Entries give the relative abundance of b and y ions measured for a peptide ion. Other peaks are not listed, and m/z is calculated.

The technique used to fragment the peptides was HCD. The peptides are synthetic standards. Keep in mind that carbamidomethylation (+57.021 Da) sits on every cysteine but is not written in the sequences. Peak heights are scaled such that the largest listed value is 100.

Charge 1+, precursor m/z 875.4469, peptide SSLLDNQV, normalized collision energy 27
175.071 | 3% <b2>
246.145 | 33% <y2>
288.155 | 67% <b3>
360.188 | 52% <y3>
401.239 | 40% <b4>
475.215 | 26% <y4>
516.266 | 43% <b5>
588.299 | 32% <y5>
630.309 | 55% <b6>
701.383 | 20% <y6>
758.368 | 100% <b7>

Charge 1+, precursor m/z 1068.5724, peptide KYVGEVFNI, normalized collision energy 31
246.145 | 9% <y2>
292.166 | 7% <b2>
391.234 | 30% <b3>
393.213 | 16% <y3>
448.255 | 10% <b4>
492.282 | 7% <y4>
577.298 | 78% <b5>
676.366 | 100% <b6>
777.414 | 8% <y7>
823.435 | 63% <b7>
937.478 | 29% <b8>

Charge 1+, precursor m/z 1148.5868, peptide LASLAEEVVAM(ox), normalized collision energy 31
166.053 | 22% <y1>
185.128 | 21% <b2>
237.090 | 57% <y2>
272.160 | 48% <b3>
336.159 | 28% <y3>
385.245 | 15% <b4>
435.227 | 8% <y4>
456.282 | 29% <b5>
585.324 | 36% <b6>
714.367 | 100% <b7>
813.435 | 72% <b8>
912.504 | 17% <b9>

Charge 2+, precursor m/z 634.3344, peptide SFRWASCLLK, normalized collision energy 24
147.113 | 68% <y1>
235.108 | 4% <b2>
260.197 | 38% <y2>
373.281 | 9% <y3>
391.209 | 11% <b3>
448.198 | 15% <b7²⁺>
504.740 | 37% <b8²⁺>
517.284 | 5% <y8²⁺>
533.312 | 4% <y4>
561.282 | 11% <b9²⁺>
577.288 | 5% <b4>
620.344 | 11% <y5>
648.325 | 11% <b5>
691.381 | 6% <y6>
735.357 | 5% <b6>
877.460 | 16% <y7>
895.388 | 28% <b7>
1008.472 | 89% <b8>
1121.556 | 100% <b9>

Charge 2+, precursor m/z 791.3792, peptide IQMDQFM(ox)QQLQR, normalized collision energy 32
175.119 | 27% <y1>
242.150 | 100% <b2>
303.178 | 28% <y2>
373.190 | 7% <b3>
416.262 | 27% <y3>
483.745 | 2% <y7²⁺>
488.217 | 7% <b4>
544.320 | 21% <y4>
616.276 | 3% <b5>
670.808 | 4% <y10²⁺>
672.379 | 31% <y5>
734.837 | 3% <y11²⁺>
763.344 | 3% <b6>
819.414 | 29% <y6>
910.380 | 2% <b7>
966.483 | 32% <y7>
1038.438 | 1% <b8>
1094.541 | 22% <y8>
1166.497 | 2% <b9>
1209.568 | 32% <y9>
1340.609 | 55% <y10>

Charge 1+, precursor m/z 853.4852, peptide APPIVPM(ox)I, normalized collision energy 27
169.097 | 7% <b2>
266.150 | 5% <b3>
279.137 | 3% <y2>
376.190 | 100% <y3>
379.234 | 24% <b4>
475.258 | 11% <y4>
478.302 | 92% <b5>
575.355 | 2% <b6>
685.395 | 4% <y6>
722.391 | 2% <b7>
782.448 | 6% <y7>

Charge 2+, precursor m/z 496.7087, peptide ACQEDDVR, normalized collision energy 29
175.119 | 33% <y1>
232.075 | 52% <b2>
274.187 | 53% <y2>
389.214 | 6% <y3>
461.190 | 32% <y7²⁺>
504.241 | 8% <y4>
633.284 | 36% <y5>
761.342 | 100% <y6>

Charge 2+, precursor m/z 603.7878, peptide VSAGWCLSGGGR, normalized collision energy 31
175.119 | 7% <y1>
187.108 | 15% <b2>
232.140 | 1% <y2>
258.145 | 3% <b3>
289.162 | 3% <y3>
315.166 | 3% <b4>
346.183 | 16% <y4>
353.669 | 4% <y7²⁺>
433.215 | 45% <y5>
446.708 | 7% <y8²⁺>
501.246 | 4% <b5>
510.738 | 4% <y10²⁺>
546.299 | 46% <y6>
554.254 | 3% <y11²⁺>
661.276 | 2% <b6>
706.330 | 100% <y7>
892.409 | 28% <y8>
949.431 | 53% <y9>
1020.468 | 33% <y10>
1107.500 | 23% <y11>

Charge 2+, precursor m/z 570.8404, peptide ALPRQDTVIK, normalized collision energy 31
147.113 | 43% <y1>
185.128 | 7% <b2>
260.197 | 39% <y2>
359.265 | 2% <y3>
391.711 | 6% <b7²⁺>
441.246 | 2% <b8²⁺>
460.313 | 13% <y4>
478.780 | 17% <y8²⁺>
535.322 | 4% <y9²⁺>
681.368 | 26% <b6>
782.416 | 36% <b7>
881.484 | 100% <b8>
956.552 | 17% <y8>
994.568 | 50% <b9>

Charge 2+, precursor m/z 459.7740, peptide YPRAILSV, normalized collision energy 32
118.086 | 52% <y1>
205.118 | 95% <y2>
244.634 | 2% <b4²⁺>
301.176 | 4% <b5²⁺>
318.202 | 2% <y3>
401.235 | 2% <b7²⁺>
417.224 | 8% <b3>
488.262 | 20% <b4>
601.346 | 86% <b5>
658.425 | 5% <y6>
714.430 | 100% <b6>
755.477 | 23% <y7>
801.462 | 41% <b7>

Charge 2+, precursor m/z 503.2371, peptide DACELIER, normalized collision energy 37
175.119 | 63% <y1>
187.071 | 27% <b2>
304.162 | 34% <y2>
347.102 | 16% <b3>
410.205 | 3% <y6²⁺>
417.246 | 61% <y3>
476.145 | 4% <b4>
530.330 | 100% <y4>
659.372 | 99% <y5>
819.403 | 68% <y6>

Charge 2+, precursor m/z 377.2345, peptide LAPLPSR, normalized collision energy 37
175.119 | 24% <y1>
185.128 | 6% <b2>
262.151 | 3% <y2>
285.174 | 2% <y5²⁺>
359.204 | 100% <y3>
472.288 | 17% <y4>
569.341 | 29% <y5>
640.378 | 2% <y6>

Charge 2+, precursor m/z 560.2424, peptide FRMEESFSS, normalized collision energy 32
106.050 | 30% <y1>
193.082 | 60% <y2>
304.177 | 6% <b2>
340.150 | 2% <y3>
347.155 | 2% <b5²⁺>
390.671 | 4% <b6²⁺>
435.217 | 3% <b3>
507.721 | 5% <b8²⁺>
564.260 | 17% <b4>
693.302 | 41% <b5>
780.334 | 100% <b6>
927.403 | 76% <b7>
1014.435 | 13% <b8>